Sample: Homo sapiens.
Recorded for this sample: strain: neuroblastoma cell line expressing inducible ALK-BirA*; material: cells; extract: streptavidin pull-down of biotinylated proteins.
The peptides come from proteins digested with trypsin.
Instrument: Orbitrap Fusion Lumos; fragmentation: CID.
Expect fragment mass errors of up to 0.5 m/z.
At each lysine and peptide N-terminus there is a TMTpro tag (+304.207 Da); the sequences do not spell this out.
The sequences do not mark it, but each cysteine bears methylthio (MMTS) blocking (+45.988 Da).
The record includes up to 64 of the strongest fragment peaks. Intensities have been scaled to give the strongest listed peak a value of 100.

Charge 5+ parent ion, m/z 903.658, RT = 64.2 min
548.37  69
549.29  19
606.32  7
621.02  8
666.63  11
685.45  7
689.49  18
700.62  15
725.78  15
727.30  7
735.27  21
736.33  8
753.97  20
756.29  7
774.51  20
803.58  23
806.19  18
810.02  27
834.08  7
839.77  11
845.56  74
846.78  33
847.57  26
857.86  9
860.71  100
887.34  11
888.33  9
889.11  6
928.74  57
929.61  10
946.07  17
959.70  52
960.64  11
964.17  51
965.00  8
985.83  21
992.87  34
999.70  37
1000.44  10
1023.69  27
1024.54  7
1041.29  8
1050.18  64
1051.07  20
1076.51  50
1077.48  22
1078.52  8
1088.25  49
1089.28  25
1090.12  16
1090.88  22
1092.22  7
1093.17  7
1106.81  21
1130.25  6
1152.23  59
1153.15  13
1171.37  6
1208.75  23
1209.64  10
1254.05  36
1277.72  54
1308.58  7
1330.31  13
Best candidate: ATEEPEDVRSEAALDQEQITAAYSVEHNQLEAHPK, firm
Formula: C181[13C]14H307N49[15N]4O69
Theoretical neutral mass: 4513.2494 Da
Backbone bonds with an ion: 22 of 34
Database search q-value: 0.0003
Protein: Protein PRRC2C (PRRC2C, Q9Y520)
Residues: 825-859
Protein's organism: Homo sapiens
Measured neutral mass: 4513.254 Da
Order not shown by the fragments: A1-E3, P5-D7, V8-R9, S10-E11, L14-D15, Y23-S24, N28-E31, P34-K35
Peak assignments: 548.37 = y2 | 549.29 = y2+i | 606.32 = b3 | 621.02 = y8(2+) | 666.63 = b9(2+) | 685.45 = y3 | 689.49 = y9(2+) | 735.27 = b4 | 736.33 = b4+i | 753.97 = y10(2+) | 756.29 = y4 | 774.51 = b11(2+) | 803.58 = y11(2+) | 810.02 = b12(2+) | 845.56 = b13(2+) | 928.74 = y13(2+) | 959.70 = b15(2+) | 964.17 = y14(2+) | 999.70 = y15(2+) | 1023.69 = b16(2+) | 1050.18 = y16(2+) | 1076.51 = b7 | 1077.48 = b7+i | 1088.25 = b17(2+) | 1106.81 = y17(2+) | 1152.23 = b18(2+) | 1208.75 = b19(2+) | 1254.05 = b31(3+) | 1277.72 = b32(3+) | 1330.31 = b22(2+)